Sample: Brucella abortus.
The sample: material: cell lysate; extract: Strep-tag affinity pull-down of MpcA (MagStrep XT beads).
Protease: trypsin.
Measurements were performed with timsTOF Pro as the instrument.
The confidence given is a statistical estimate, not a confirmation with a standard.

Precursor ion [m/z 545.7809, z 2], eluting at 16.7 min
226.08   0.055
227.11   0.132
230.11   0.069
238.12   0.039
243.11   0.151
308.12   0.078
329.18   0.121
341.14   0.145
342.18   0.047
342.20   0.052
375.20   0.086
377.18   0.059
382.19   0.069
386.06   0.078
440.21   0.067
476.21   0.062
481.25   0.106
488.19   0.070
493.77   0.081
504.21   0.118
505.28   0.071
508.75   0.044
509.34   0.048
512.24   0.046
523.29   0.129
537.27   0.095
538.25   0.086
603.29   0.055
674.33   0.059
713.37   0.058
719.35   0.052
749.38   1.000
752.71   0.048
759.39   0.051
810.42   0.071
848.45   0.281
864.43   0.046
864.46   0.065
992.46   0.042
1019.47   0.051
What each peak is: 523.29 (y(4)); 749.38 (y(6) +PE); 375.20 (y(6)^2); 848.45 (y(7) +V); 243.11 (b(2) +NQ); 342.18 (b(3) +V); 505.28 (y(4)-18); 226.08 (b(2)-17); 537.27 (precursor-17^2); 227.11 (internal-PE); 440.21 (internal-VPEN); 504.21 (internal-PENY)
Possible peptides:
* NQVPENYVK	90%
Calculated monoisotopic mass: 1089.5455 Da
Mass error: +1.6 ppm
Bond coverage: 3 of 8
Protein match: Vitamin B12-dependent ribonucleotide reductase (BruAb1_1048, Q57D87)
Position in protein: 357-365